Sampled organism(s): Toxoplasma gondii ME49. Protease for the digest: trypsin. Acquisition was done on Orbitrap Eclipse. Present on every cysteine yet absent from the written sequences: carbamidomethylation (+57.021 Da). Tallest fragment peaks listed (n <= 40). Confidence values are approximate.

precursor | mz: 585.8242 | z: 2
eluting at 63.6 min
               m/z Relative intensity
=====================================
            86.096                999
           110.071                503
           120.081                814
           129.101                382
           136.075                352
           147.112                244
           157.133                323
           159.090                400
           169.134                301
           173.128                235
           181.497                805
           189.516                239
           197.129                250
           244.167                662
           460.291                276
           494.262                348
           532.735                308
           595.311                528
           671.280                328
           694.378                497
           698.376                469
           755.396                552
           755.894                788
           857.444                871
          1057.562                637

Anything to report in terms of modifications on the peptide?
No.

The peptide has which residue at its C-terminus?
K, that is, lysine.

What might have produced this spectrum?
  ISLYVTSYPK [firm]

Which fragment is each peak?
m/z 147.11: y1
m/z 244.17: y2
m/z 494.26: y4
m/z 595.31: y5
m/z 694.38: y6
m/z 857.44: y7
m/z 1057.56: y9
m/z 129.10: y1-H2O
m/z 173.13: a2
m/z 86.10: Imm-L/I
m/z 136.08: Imm-Y

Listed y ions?
y1, y2, y4, y5, y6, y7 and y9.

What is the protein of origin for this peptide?
Microneme protein 21 (TGRH88_042550, A0A7J6K0L7), residues 297 to 306.